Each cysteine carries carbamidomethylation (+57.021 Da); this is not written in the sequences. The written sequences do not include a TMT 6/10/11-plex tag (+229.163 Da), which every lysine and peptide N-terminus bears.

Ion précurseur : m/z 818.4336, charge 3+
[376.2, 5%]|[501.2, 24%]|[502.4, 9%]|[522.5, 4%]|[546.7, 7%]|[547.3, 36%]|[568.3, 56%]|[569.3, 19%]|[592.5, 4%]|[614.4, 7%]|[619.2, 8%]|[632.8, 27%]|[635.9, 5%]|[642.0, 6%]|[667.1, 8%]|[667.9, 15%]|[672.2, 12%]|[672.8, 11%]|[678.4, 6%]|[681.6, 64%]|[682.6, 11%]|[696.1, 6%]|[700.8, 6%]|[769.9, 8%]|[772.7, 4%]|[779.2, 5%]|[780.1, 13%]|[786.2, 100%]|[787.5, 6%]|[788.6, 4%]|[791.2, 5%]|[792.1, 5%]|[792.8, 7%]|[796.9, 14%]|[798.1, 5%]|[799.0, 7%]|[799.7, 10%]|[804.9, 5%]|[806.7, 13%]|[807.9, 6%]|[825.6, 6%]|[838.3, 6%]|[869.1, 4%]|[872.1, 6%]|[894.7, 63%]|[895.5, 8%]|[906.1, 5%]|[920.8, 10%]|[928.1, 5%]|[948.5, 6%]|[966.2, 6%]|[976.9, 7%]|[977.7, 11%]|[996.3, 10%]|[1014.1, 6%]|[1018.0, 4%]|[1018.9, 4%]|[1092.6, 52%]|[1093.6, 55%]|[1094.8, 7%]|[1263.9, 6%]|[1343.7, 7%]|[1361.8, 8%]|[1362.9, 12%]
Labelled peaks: y5 at 501.2, y6 +L at 614.4, y12 at 1092.6, y12 2+ at 547.3, b7 at 894.7, b12 at 1361.8, b12 2+ at 681.6, b18 2+ at 920.8, b3-H2O at 568.3, b12-H2O at 1343.7, b12-H3PO4 2+ at 632.8, b12-H2O 2+ at 672.2, b19-H3PO4 2+ at 928.1, prec-H3PO4 3+ at 786.2, b3-H2O iso1 at 569.3, b7 iso1 at 895.5
Interpretation: RLSPPGGSGS[Phospho]GVPGGGPLLPTAGR (60%) / RLSPPGGS[Phospho]GSGVPGGGPLLPTAGR (20%) / RLS[Phospho]PPGGSGSGVPGGGPLLPTAGR (5%)
Protein's organism: Mus musculus; Measured neutral mass: 2452.279 Da

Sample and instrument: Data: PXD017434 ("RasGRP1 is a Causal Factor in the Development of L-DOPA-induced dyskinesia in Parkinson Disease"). Organism of origin: Mus musculus. Conditions of this sample: material: striatum; treatment: L-DOPA; extract: phosphopeptide enrichment (Fe-NTA). The proteins underwent trypsin digestion. Fragmentation by CID; spectra measured on Orbitrap Fusion. Fragments were measured at unit resolution, so match them within 0.5 m/z.